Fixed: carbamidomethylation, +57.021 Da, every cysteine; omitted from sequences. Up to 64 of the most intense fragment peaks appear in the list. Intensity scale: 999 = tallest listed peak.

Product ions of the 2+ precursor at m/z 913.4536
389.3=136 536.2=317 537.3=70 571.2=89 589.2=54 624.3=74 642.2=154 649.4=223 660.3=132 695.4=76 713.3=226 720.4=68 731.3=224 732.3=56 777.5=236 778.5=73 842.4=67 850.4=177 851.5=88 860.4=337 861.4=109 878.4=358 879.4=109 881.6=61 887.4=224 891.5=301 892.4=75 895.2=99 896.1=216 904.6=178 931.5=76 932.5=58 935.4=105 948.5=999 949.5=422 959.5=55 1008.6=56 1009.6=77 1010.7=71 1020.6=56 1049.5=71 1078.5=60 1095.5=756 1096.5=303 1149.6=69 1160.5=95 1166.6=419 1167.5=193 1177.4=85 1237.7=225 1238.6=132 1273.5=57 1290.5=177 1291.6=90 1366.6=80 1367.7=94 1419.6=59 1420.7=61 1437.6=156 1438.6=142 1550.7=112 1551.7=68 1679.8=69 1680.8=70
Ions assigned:
y4	536.2
y5	649.4
y6	720.4
y7	777.5
y8	891.5
y9	948.5
y10	1095.5
y11	1166.6
y12	1237.7
y13	1366.6
b6	589.2
b7	660.3
b8	731.3
b9	878.4
b10	935.4
b11	1049.5
b13	1177.4
b14	1290.5
b15	1437.6
b16	1550.7
b17	1679.8
y9-NH3	931.5
b6-H2O	571.2
b7-H2O	642.2
b8-H2O	713.3
b9-H2O	860.4
b13-NH3	1160.5
b14-NH3	1273.5
y3 or b4	389.3
p-H2O++	904.6
y4 iso1	537.3
b8 iso1	732.3
y7 iso1	778.5
b9-H2O iso1	861.4
b9 iso1	879.4
y8 iso1	892.4
y9 iso1	949.5
y10 iso1	1096.5
y11 iso1	1167.5
y12 iso1	1238.6
b14 iso1	1291.6
b15 iso1	1438.6
b16 iso1	1551.7
b17 iso1	1680.8
Shortlist:
1. ATSEAEAAFGNGALFLEK 99%
Modified residues: none
Bond coverage: 13 of 17
Observed mass: 1824.893 Da

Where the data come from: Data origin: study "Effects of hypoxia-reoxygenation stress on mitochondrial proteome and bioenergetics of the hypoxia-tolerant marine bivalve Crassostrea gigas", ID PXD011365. Species: Magallana gigas. Recorded for this sample: material: gill mitochondria; extract: phosphoprotein-enriched mitochondrial proteins. Peptides were produced with trypsin as the protease. Fragment tolerance: 0.5 m/z.